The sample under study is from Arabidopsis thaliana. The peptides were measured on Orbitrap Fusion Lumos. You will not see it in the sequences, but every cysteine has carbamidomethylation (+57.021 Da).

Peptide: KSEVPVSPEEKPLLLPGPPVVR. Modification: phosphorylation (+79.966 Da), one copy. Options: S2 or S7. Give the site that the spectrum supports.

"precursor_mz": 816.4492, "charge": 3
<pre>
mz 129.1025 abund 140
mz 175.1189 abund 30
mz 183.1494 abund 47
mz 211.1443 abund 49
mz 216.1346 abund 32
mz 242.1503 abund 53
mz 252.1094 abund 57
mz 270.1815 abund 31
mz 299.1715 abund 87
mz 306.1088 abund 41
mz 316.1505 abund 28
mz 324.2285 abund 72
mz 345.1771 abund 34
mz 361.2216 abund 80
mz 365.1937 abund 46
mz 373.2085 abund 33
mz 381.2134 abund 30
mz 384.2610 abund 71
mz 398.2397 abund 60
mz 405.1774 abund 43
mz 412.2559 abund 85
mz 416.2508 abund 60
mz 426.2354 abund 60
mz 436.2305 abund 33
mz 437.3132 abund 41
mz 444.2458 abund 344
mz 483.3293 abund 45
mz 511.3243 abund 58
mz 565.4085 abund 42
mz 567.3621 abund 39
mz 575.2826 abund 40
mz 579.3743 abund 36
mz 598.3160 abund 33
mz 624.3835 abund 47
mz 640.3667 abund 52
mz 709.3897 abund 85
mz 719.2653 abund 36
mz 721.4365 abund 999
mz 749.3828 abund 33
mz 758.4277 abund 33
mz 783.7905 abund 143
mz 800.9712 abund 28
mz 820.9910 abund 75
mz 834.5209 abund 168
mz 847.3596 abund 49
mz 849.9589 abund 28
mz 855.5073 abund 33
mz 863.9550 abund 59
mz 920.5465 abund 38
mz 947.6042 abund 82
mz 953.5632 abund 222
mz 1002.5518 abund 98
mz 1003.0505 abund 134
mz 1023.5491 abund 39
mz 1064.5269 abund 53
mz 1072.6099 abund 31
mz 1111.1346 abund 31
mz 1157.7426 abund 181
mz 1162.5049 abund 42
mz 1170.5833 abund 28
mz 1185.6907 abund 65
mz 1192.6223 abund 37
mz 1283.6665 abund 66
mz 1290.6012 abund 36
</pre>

The modification lies on S7, hence KSEVPVS[Phospho]PEEKPLLLPGPPVVR. S7 accounts for b4 at 444.2458, b6 at 640.3667 and y18^2+ at 1002.5518, which S2 cannot do.

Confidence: 99%
Peak annotations: y1 (175.12), y5 (567.36), y6 (624.38), y7 (721.44), y7^2+ (361.22), y8 (834.52), y9 (947.60), y11 (1157.74), y11^2+ (579.37), y15^2+ (820.99), y18^2+ (1002.55), b2 (216.13), b3 (345.18), b4 (444.25), b6 (640.37), b10 (1162.50), b11 (1290.60), b15^2+ (863.96), y16-H3PO4^2+ (855.51), y18-H3PO4^2+ (953.56), y21-H3PO4^2+ (1111.13), b4-H2O (426.24), b7-H3PO4 (709.39), b10-H3PO4 (1064.53), b11-H3PO4 (1192.62), b14-H3PO4^2+ (758.43), a4 (416.25), precursor-H3PO4^3+ (783.79), PL-CO internal (183.15), PL internal (211.14), SEV internal (316.15), PLL internal (324.23), PLLL internal (437.31), PVS[Phospho]PEE internal (719.27), y18^2+ M+1 (1003.05)